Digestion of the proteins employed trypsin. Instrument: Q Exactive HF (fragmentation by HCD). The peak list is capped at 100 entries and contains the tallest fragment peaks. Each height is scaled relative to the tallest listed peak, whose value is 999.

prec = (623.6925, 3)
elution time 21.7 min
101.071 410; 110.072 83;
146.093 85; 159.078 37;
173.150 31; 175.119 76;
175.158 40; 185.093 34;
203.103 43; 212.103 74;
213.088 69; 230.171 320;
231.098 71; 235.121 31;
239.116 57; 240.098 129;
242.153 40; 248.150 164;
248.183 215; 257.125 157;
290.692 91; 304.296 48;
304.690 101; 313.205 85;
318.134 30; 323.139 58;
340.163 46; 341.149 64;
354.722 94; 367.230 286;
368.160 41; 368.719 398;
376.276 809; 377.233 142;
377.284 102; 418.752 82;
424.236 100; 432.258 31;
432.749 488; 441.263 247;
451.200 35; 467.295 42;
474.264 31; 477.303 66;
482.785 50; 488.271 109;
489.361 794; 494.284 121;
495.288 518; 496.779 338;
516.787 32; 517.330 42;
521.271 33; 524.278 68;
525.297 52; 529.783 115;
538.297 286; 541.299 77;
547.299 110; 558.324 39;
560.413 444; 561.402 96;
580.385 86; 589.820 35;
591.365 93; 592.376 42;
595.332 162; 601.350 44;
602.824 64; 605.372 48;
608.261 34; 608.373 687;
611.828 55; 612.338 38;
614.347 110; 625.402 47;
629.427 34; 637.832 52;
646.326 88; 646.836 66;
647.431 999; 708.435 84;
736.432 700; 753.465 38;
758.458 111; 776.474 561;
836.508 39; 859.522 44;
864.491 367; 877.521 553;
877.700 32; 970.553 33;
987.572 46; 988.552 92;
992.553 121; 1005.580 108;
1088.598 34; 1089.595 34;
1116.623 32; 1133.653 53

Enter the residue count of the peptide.
Length: 12 residues.

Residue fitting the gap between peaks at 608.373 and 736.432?
The gap comes to 128.059. The residue that fits is glutamine (Q), residue mass 128.059.

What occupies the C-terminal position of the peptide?
K, lysine.

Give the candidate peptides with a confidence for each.
(tmt)-HQLQQQTESALK(tmt) (almost certain)

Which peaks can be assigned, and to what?
101.071: imm(Q), 110.072: imm(H), 159.078: internal SA, 203.103: internal TE-CO, 213.088: internal TE-H2O, 230.171: cleaved tag, 231.098: internal TE, 248.150: b2++, 257.125: internal QQ, 304.690: b3++, 367.230: b1+, 368.719: b4++, 376.276: y1+, 424.236: b5-NH3++, 432.749: b5++, 467.295: a2+, 489.361: y2+, 494.284: y7-H2O++, 495.288: b2+, 496.779: b6++, 538.297: b7-H2O++, 547.299: b7++, 602.824: b8-H2O++, 608.373: b3+, 611.828: b8++, 647.431: y4+, 708.435: a4+, 736.432: b4+, 758.458: y5-H2O+, 776.474: y5+, 864.491: b5+, 877.521: y6+, 987.572: y7-H2O+, 988.552: y7-NH3+, 992.553: b6+, 1005.580: y7+, 1116.623: y8-NH3+

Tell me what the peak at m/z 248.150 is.
mz=248.150; ion=b2++; description=the first 2 residues (HQ), charge 2+